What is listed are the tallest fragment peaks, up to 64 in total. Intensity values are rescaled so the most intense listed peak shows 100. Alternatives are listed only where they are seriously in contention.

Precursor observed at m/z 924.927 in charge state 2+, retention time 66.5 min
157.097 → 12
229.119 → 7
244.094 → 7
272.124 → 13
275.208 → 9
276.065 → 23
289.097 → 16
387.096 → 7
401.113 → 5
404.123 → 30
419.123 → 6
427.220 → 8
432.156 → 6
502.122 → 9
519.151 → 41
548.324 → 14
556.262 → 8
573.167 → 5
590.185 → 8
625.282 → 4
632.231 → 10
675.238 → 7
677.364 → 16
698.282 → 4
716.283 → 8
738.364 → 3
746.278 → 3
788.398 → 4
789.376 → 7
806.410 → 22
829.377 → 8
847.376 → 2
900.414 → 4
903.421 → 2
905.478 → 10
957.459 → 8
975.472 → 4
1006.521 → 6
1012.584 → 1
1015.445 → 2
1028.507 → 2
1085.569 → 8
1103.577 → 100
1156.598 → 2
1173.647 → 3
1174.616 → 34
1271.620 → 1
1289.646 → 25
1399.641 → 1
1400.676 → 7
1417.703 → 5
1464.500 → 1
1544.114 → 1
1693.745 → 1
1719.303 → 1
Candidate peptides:
#1 (carb)-IDC(cam)QDAPTVEEC(cam)IKK (probable)
Formula: C75H125N21O29S2
Theoretical neutral mass: 1847.8393 Da
Intensity explained: 82%
Bond coverage: 12 of 14
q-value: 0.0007
Residues the ladder does not order: C12-I13
Matched peaks: b1 157.097 | int(VE) 229.119 | int(QD) 244.094 | b2 272.124 | y2 275.208 | int(DC(cam)) 276.065 | int(C(cam)Q) 289.097 | int(EEC(cam)-H2O) 401.113 | int(DC(cam)Q) 404.123 | int(EEC(cam)) 419.123 | int(PTVE) 427.220 | b3 432.156 | int(DC(cam)QD) 519.151 | y4 548.324 | int(PTVEE) 556.262 | b5 675.238 | y5 677.364 | b6 746.278 | y6-H2O 788.398 | y13++ 789.376 | y6 806.410 | y7 905.478 | y8 1006.521 | y9-H2O 1085.569 | y9 1103.577 | y10-H2O 1156.598 | y10 1174.616 | y11 1289.646 | y12-NH3 1400.676 | y12 1417.703

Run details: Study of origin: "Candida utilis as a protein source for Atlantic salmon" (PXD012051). The biological source of the sample is Salmo salar. Sample conditions: material: blood plasma. Proteolysis: trypsin. Mass spectrometer: Q Exactive.